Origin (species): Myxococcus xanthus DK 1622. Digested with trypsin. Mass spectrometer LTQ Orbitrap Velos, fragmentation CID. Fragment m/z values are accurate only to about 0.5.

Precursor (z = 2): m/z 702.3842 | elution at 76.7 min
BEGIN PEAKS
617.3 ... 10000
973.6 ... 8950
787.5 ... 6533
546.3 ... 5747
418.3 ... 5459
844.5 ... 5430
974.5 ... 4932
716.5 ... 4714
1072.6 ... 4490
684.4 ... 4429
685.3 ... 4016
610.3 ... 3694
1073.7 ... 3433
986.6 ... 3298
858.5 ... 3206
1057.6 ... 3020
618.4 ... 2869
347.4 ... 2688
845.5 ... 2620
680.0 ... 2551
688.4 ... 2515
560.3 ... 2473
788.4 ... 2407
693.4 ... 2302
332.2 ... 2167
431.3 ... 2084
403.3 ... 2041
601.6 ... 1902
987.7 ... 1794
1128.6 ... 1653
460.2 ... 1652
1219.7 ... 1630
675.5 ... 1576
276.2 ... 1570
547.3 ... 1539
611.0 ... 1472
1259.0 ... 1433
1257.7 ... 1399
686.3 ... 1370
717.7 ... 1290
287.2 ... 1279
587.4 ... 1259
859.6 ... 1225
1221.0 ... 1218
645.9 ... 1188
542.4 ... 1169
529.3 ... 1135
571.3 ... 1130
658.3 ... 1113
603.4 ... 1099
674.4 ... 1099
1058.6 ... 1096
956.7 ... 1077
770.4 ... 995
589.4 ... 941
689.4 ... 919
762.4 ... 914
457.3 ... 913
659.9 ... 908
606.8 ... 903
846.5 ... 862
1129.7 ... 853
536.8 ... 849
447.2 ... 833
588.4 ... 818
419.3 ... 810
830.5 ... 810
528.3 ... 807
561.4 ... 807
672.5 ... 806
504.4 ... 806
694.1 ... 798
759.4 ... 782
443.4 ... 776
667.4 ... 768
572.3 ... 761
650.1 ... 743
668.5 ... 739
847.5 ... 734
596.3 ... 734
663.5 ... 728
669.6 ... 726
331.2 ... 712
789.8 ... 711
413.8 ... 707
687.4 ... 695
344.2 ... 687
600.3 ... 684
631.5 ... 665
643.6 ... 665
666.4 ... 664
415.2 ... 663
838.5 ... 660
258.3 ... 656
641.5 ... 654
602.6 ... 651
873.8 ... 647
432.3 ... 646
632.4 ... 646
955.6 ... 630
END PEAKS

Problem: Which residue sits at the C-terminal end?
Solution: K = lysine.

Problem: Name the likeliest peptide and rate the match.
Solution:
1. IAFVEQVAQAAEK 99%

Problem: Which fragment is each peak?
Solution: y2 at 276.2; y4 at 418.3; y5 at 546.3; y6 at 617.3; y7 at 716.5; y8 at 844.5; y9 at 973.6; y10 at 1072.6; y10^2 at 536.8; y11 at 1219.7; y11^2 at 610.3; y12^2 at 645.9; b3 at 332.2; b4 at 431.3; b5 at 560.3; b6 at 688.4; b7 at 787.5; b8 at 858.5; b9 at 986.6; b10 at 1057.6; b11 at 1128.6; b12 at 1257.7; y2-H2O at 258.3; y5-NH3 at 529.3; y6-NH3 at 600.3; y9-H2O at 955.6; b5-H2O at 542.4; b7-NH3 at 770.4; a4 at 403.3; a7 at 759.4; precursor-H2O^2 at 693.4; y4 iso1 at 419.3; b4 iso1 at 432.3; y5 iso1 at 547.3; b5 iso1 at 561.4; y6 iso1 at 618.4; b6 iso1 at 689.4; b7 iso1 at 788.4; y8 iso1 at 845.5; b8 iso1 at 859.6; y9 iso1 at 974.5; b9 iso1 at 987.7; b10 iso1 at 1058.6; y10 iso1 at 1073.7; b11 iso1 at 1129.7

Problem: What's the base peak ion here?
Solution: You are looking at y6 at m/z 617.3, which corresponds to the last 6 residues (AQAAEK), charge 1+.

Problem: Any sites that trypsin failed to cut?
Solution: No, none.

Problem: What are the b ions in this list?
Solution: b3, b4, b5, b6, b7, b8, b9, b10, b11 and b12.

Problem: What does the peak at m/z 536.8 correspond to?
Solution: Ion y10^2 is the peak at m/z 536.8: the last 10 residues (VEQVAQAAEK), charge 2+.